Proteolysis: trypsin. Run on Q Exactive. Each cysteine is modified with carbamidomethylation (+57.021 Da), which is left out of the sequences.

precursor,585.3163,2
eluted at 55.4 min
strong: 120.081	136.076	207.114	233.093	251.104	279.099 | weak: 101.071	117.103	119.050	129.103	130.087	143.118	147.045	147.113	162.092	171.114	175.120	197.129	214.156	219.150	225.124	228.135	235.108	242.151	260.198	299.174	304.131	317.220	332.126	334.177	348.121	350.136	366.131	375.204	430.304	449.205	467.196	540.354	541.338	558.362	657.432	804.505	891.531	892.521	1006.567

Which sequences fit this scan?
YDSFVQLGLK, 0.99

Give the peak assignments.
101.071 imm. Q | 120.081 imm. F | 129.103 y1-H2O+ | 130.087 y1-NH3+ | 136.076 imm. Y | 143.118 internal LG-CO | 147.113 y1+ | 171.114 internal LG | 207.114 internal SF-CO | 214.156 internal QL-CO | 228.135 internal VQ | 235.108 internal SF | 242.151 internal QL | 251.104 a2+ | 260.198 y2+ | 279.099 b2+ | 299.174 internal QLG | 317.220 y3+ | 332.126 internal DSF-H2O | 334.177 internal SFV | 348.121 b3-H2O+ | 350.136 internal DSF | 366.131 b3+ | 375.204 internal FVQ | 430.304 y4+ | 449.205 internal DSFV | 541.338 y5-NH3+ | 558.362 y5+ | 657.432 y6+ | 804.505 y7+ | 891.531 y8+ | 1006.567 y9+

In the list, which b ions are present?
b2 and b3.

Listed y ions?
y1, y2, y3, y4, y5, y6, y7, y8 and y9.